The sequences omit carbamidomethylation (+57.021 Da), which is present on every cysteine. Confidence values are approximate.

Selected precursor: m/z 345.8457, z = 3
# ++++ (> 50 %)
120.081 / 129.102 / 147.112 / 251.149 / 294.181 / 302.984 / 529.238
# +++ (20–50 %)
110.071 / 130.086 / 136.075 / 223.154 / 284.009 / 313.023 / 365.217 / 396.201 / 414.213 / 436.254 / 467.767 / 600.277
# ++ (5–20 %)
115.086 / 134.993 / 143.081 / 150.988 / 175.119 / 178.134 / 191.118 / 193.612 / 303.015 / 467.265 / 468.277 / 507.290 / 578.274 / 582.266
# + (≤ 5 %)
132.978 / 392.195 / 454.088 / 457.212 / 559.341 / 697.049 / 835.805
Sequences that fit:
1. HLYN[+0.9840]AAAFK, 0.99
Modified residues: deamidation on N4; Share of listed intensity explained: 68%; Protein: Interferon-related developmental regulator 2 (IFRD2, Q12894); Taxon: Homo sapiens; Neutral mass: 1034.515 Da; Residues whose order the peaks leave open: H1-L2
Explained peaks: 147.112 = y1, 294.181 = y2, 365.217 = y3, 436.254 = y4, 507.290 = y5, 251.149 = b2, 414.213 = b3, 529.238 = b4, 600.277 = b5, 129.102 = y1-H2O, 130.086 = y1-NH3, 396.201 = b3-H2O, 582.266 = b5-H2O, 223.154 = a2, 115.086 = AA-CO internal, 143.081 = AA internal, 110.071 = immonium H, 120.081 = immonium F, 136.075 = immonium Y

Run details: The sample derives from Homo sapiens. Enzymatic digestion was performed using trypsin. Fragmentation technique: HCD.